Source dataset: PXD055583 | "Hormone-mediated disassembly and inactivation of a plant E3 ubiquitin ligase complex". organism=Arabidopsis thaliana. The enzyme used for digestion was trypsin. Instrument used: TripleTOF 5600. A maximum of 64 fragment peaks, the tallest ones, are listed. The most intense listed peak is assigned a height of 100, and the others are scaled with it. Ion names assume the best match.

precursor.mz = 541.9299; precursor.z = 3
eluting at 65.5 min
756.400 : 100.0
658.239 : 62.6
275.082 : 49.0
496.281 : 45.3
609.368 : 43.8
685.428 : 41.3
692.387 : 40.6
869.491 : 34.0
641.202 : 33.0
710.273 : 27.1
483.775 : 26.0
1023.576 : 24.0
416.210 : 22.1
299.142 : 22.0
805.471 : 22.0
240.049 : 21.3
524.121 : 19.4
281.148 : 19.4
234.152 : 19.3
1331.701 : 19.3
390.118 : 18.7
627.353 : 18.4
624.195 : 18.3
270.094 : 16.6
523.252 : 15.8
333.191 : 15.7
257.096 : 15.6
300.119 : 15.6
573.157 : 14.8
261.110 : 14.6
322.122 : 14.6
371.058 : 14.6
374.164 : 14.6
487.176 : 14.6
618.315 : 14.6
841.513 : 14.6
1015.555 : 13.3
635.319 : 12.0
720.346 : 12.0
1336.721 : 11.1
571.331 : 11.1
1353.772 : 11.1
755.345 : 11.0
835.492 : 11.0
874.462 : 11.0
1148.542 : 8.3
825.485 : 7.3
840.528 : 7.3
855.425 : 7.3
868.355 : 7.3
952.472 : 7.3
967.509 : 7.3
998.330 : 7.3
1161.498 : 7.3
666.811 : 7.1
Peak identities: 275.08 = b2+; 390.12 = b3+; 483.78 = y8++; 496.28 = y4+; 609.37 = y5+; 641.20 = b6-NH3+; 658.24 = b6+; 756.40 = y6+; 868.36 = b8+; 869.49 = y7+; 1023.58 = y9+; 1331.70 = y12-H2O+
Possible sequences:
1) NC[Carbamidomethyl]DPNGPLM[Oxidation]LYVSK (prob. 99%)
Modifications: carbamidomethylation on C2 and oxidation on M9
Elemental formula: C69H110N18O23S2
Monoisotopic mass: 1622.7433 Da
Precursor error: +15.1 ppm
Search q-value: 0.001
Protein match: Elongation factor 2 (LOS1, Q9ASR1)
Organism: Arabidopsis thaliana
Residues the ladder does not order: N1-C2, P4-N5, Y11-K14